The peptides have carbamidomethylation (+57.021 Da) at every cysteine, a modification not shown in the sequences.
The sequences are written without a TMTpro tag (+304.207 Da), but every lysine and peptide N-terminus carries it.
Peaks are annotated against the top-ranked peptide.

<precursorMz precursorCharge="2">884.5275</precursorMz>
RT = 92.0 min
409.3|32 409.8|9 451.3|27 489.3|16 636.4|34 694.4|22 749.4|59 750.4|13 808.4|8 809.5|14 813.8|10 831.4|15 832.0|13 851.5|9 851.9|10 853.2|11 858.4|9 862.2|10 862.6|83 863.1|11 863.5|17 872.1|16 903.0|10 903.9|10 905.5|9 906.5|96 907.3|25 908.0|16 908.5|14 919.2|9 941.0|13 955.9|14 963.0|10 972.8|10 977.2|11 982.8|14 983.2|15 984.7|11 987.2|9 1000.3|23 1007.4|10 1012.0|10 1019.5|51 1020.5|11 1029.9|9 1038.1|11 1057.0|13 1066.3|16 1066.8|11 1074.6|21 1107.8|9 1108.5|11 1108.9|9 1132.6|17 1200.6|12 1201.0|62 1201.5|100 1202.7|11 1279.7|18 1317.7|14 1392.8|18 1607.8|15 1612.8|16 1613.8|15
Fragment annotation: 451.3: y1, 694.4: y3, 809.5: y4, 906.5: y5, 1019.5: y6, 1132.6: y7, 1279.7: y8, 1392.8: y9, 489.3: b2, 636.4: b3, 749.4: b4, 862.6: b5, 1074.6: b7, 1317.7: b9, 750.4: b4 13C, 907.3: y5 13C, 1020.5: y6 13C
Putative peptide: ALFILPDQDK
Probability correct: 99%
Share of listed intensity explained: 43% | Bond coverage: 8 of 9 | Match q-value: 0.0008 | Peptide ends: one end was not made by the enzyme | Order not shown by the fragments: Q8-D9

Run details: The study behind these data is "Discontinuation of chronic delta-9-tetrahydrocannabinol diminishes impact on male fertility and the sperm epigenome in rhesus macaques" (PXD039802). Material from Macaca mulatta was analysed. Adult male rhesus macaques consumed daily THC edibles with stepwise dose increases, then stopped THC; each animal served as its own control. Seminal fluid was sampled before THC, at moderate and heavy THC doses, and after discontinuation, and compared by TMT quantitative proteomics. Experimental condition: run type: fraction series; material: seminal fluid; mixed conditions: pre-THC, moderate THC, heavy THC and post-discontinuation samples plus pooled reference. Enzyme used for proteolysis: trypsin. The mass spectrometer was Orbitrap Fusion. Fragment tolerance: 0.5 m/z.